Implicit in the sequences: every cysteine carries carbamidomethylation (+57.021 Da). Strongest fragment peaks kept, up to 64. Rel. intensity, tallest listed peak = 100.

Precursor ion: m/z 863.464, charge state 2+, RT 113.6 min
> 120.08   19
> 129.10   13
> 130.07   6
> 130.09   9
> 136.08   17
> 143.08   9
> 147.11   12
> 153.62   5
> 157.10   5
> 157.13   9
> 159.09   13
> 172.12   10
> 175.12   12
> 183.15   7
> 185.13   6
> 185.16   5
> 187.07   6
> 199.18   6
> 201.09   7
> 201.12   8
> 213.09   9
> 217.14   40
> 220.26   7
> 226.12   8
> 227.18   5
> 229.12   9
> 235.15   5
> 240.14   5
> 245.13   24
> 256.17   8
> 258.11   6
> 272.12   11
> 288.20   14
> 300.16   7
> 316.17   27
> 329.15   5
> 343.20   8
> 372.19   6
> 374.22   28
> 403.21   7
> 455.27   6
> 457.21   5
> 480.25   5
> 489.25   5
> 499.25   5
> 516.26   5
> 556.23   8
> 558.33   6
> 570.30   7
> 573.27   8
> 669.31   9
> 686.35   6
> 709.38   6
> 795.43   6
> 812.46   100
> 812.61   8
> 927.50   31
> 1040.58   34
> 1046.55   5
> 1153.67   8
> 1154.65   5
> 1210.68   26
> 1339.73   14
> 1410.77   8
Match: MLAAEGLIDPLLDAGAR
Chance of being right: 0.99
Molecular formula: C75H128N20O24S; Bond coverage: 11 of 16; Residues whose order the peaks leave open: M1-L2, P10-L12, A14-A16
Assignments:
812.46  y8
217.14  a2
1040.58  y10
927.50  y9
374.22  y4
316.17  b3
1210.68  y12
245.13  b2
1339.73  y13
175.12  y1
272.12  int AAE
157.13  int LA-28
213.09  int DP
143.08  int AA
229.12  int ID
1153.67  y11
1410.77  y14
573.27  b6
256.17  int LAA
201.12  int ID-28
201.09  int AE
300.16  int EGL
185.13  int LA
199.18  int LI-28
187.07  int EG
795.43  y8-17
258.11  int AEG
686.35  b7
227.18  int LI
329.15  int AAEG
489.25  y5

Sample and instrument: Sample conditions: organism: Clostridium kluyveri-dominated enrichment culture; material: cell pellet; medium: mineral medium. Protein digestion was performed with trypsin. Tandem mass spectra were obtained on Q Exactive by means of HCD fragmentation.